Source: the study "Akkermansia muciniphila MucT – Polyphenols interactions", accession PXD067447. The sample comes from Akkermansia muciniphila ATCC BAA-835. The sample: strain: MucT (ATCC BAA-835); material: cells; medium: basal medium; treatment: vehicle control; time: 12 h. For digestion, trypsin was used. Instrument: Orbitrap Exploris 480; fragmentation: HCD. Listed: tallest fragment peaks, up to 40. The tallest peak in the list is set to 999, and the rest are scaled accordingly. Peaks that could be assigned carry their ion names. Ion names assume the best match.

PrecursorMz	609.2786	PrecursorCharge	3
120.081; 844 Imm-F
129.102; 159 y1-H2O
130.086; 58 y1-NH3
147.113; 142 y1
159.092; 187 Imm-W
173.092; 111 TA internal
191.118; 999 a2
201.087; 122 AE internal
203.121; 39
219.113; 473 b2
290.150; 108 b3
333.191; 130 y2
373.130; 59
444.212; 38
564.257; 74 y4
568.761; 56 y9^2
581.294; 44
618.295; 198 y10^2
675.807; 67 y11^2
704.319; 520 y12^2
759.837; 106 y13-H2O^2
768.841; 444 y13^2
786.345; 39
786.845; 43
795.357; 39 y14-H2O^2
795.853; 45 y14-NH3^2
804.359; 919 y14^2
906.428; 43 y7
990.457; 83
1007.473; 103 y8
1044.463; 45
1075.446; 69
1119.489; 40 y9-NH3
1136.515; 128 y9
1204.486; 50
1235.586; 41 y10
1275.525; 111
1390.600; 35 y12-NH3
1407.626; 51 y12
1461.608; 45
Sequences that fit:
* AFAEGDVETARDCQWK 99%
Theoretical neutral mass: 1824.8101 Da; Precursor mass error: +2.1 ppm; Matched intensity: 90%; Bond coverage: 11 of 15; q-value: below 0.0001; Species: Akkermansia muciniphila